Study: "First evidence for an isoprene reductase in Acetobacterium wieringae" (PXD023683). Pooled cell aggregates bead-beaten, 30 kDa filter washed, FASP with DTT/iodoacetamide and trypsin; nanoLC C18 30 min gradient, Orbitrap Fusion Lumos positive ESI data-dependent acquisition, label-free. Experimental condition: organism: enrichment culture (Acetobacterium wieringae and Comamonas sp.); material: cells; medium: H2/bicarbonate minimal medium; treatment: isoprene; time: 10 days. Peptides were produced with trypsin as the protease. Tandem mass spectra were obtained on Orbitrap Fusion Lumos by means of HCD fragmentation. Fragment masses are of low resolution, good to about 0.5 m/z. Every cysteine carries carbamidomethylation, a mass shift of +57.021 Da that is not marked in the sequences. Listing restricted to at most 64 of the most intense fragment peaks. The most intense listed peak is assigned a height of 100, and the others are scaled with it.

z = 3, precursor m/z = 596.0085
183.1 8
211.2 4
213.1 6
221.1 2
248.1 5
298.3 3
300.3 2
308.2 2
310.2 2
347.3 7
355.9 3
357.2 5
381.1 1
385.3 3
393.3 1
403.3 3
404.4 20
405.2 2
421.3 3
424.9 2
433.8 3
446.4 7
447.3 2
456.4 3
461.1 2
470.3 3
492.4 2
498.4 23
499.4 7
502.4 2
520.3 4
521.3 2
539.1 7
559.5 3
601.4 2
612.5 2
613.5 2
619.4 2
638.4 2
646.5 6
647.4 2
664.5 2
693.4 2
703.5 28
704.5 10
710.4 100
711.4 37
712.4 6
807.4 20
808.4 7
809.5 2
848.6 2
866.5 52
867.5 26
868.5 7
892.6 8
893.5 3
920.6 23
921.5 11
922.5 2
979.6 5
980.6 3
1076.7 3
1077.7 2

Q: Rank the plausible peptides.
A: REVLPDPIYGSIVVTK
Match probability: 99%

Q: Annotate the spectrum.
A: 248.1 = y2, 347.3 = y3, 446.4 = y4, 559.5 = y5, 646.5 = y6, 703.5 = y7, 866.5 = y8, 433.8 = y8++, 979.6 = y9, 1076.7 = y10, 539.1 = y10++, 385.3 = b3, 498.4 = b4, 298.3 = b5++, 710.4 = b6, 807.4 = b7, 404.4 = b7++, 920.6 = b8, 848.6 = y8-H2O, 693.4 = b6-NH3, 357.2 = a3, 470.3 = a4, 892.6 = a8, 447.3 = y4 13C, 499.4 = b4 13C, 647.4 = y6 13C, 704.5 = y7 13C, 711.4 = b6 13C, 808.4 = b7 13C, 867.5 = y8 13C, 921.5 = b8 13C, 980.6 = y9 13C, 1077.7 = y10 13C

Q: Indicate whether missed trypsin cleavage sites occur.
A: After R1; 1 in total.

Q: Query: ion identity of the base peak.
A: The signal at m/z 710.4 corresponds to b6, namely the first 6 residues (REVLPD), charge 1+.

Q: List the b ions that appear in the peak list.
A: b3, b4, b5, b6, b7 and b8.